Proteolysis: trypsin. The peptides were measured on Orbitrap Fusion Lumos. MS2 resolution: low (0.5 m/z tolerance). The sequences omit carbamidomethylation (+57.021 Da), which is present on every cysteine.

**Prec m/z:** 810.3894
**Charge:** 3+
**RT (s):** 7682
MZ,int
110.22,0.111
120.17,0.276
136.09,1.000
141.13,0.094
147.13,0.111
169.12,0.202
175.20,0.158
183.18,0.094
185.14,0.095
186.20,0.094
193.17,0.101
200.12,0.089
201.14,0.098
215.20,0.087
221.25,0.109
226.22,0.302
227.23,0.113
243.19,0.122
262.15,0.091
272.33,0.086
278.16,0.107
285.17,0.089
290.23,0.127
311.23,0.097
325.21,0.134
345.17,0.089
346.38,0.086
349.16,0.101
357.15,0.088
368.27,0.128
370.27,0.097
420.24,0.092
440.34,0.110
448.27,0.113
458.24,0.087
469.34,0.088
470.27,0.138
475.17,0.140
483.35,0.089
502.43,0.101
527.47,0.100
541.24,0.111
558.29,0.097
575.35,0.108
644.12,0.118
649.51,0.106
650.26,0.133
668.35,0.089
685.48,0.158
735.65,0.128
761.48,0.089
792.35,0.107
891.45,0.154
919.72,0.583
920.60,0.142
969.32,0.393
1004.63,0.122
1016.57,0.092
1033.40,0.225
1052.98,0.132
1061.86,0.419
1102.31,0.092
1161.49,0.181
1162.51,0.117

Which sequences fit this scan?
GSYGGAVGYFTAHGDLDTCIVIR (confident)

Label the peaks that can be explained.
110.22 -> Imm-H; 120.17 -> Imm-F; 136.09 -> Imm-Y; 175.20 -> y1; 370.27 -> y3-NH3; 475.17 -> b6-H2O; 483.35 -> y4-NH3; 650.26 -> y11(2+); 685.48 -> y12(2+); 761.48 -> y6; 919.72 -> y16(2+); 969.32 -> y17(2+); 1004.63 -> y18(2+); 1033.40 -> y19(2+); 1061.86 -> y20(2+); 1161.49 -> y10; 1162.51 -> y10+i

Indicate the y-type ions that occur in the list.
y1, y6, y10, y11, y12, y16, y17, y18, y19 and y20.